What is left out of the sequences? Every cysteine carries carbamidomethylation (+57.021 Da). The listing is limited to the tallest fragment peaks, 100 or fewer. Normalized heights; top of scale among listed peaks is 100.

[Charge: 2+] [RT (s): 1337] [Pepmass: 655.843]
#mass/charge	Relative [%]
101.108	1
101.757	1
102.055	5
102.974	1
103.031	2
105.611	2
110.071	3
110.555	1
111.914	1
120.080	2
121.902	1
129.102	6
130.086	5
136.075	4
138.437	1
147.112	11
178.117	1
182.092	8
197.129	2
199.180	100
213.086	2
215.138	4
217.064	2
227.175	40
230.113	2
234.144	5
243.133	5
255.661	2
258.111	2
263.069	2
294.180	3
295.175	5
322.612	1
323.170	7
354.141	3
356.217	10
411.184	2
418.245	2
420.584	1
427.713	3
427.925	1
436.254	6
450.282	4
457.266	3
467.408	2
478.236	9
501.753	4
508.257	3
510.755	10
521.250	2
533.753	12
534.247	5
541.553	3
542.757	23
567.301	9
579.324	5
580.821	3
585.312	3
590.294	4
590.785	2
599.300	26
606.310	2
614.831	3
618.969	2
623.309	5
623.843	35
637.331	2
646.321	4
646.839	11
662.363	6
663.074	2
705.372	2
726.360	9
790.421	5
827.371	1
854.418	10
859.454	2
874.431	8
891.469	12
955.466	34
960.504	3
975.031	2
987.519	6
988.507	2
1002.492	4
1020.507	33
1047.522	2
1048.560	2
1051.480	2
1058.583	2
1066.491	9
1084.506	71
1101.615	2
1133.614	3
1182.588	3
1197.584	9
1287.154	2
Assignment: LIETQM(ox)ERFK
Confidence in the match: confident, 99%
Modified residues: oxidation on M6 | Monoisotopic mass: 1309.6700 Da | Share of listed intensity explained: 78% | Bonds covered: 9 of 9 | Species: Homo sapiens | Measured neutral mass: 1309.671 Da | Residues the ladder does not order: none
Fragment ions:
m/z 101.108: K immonium
m/z 102.055: E immonium
m/z 120.080: F immonium
m/z 129.102: y1-H2O
m/z 130.086: y1-NH3
m/z 147.112: y1
m/z 199.180: a2
m/z 215.138: int(IE-CO)
m/z 227.175: b2
m/z 230.113: int(TQ)
m/z 243.133: int(IE)
m/z 294.180: y2
m/z 356.217: b3
m/z 427.713: y6++
m/z 450.282: y3
m/z 457.266: b4
m/z 478.236: y7++
m/z 510.755: y8-CH4SO++
m/z 533.753: y8-H2O++
m/z 534.247: y8-NH3++
m/z 542.757: y8++
m/z 567.301: y9-CH4SO++
m/z 579.324: y4
m/z 590.294: y9-H2O++
m/z 590.785: y9-NH3++
m/z 599.300: y9++
m/z 623.843: precursor-CH4SO++
m/z 646.839: precursor-H2O++
m/z 662.363: y5-CH4SO
m/z 726.360: y5
m/z 790.421: y6-CH4SO
m/z 854.418: y6
m/z 891.469: y7-CH4SO
m/z 955.466: y7
m/z 1020.507: y8-CH4SO
m/z 1066.491: y8-H2O
m/z 1084.506: y8
m/z 1197.584: y9

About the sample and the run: Species: Homo sapiens. Digestion of the proteins employed trypsin. Peptides were fragmented with HCD.